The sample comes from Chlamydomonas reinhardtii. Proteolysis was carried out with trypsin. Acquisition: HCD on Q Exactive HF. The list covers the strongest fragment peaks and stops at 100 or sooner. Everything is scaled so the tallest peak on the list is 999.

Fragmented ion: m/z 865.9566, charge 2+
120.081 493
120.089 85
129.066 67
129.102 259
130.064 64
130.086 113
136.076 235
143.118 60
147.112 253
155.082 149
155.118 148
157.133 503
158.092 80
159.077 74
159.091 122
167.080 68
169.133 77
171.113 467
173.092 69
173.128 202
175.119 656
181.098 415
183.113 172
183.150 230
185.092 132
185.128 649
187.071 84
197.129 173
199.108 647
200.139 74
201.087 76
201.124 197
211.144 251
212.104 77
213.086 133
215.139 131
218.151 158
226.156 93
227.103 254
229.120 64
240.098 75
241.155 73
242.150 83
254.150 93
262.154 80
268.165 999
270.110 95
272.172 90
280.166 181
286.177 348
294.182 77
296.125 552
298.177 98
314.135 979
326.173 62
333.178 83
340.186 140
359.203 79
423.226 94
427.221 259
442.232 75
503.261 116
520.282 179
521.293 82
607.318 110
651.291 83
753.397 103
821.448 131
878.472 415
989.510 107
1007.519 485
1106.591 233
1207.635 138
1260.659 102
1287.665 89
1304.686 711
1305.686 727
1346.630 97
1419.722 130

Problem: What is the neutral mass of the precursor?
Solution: 1729.899 Da, the result of (m/z minus 1.00728) times 2.

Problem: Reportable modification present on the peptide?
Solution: No, none to report.

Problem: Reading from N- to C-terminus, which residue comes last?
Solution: Arginine, i.e. R.

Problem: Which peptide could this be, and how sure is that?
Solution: IPTDPTVEGTLSPTFR (99%)

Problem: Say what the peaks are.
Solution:
  175.12 y1
  520.28 y4
  607.32 y5
  821.45 y7
  878.47 y8
  1007.52 y9
  1106.59 y10
  1207.64 y11
  1304.69 y12
  1419.72 y13
  211.14 b2
  427.22 b4
  158.09 y1-NH3
  503.26 y4-NH3
  989.51 y9-H2O
  1287.67 y12-NH3
  294.18 b3-H2O
  183.15 a2
  280.17 PTV-H2O internal
  296.13 PTD-H2O internal
  298.18 PTV internal
  314.14 PTD internal
  120.08 imm(F)
  1305.69 y12 isotope

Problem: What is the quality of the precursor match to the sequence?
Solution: The calculated m/z comes out at 865.9516, for an error of +5.8 ppm.

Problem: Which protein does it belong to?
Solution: Tektin (CHLREDRAFT_24358, A8J8F6), residues 211 to 226.

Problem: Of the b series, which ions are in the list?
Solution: b2 and b4.

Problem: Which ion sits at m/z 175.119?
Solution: m/z 175.119 is identified as y1, representing the last residue (R), charge 1+.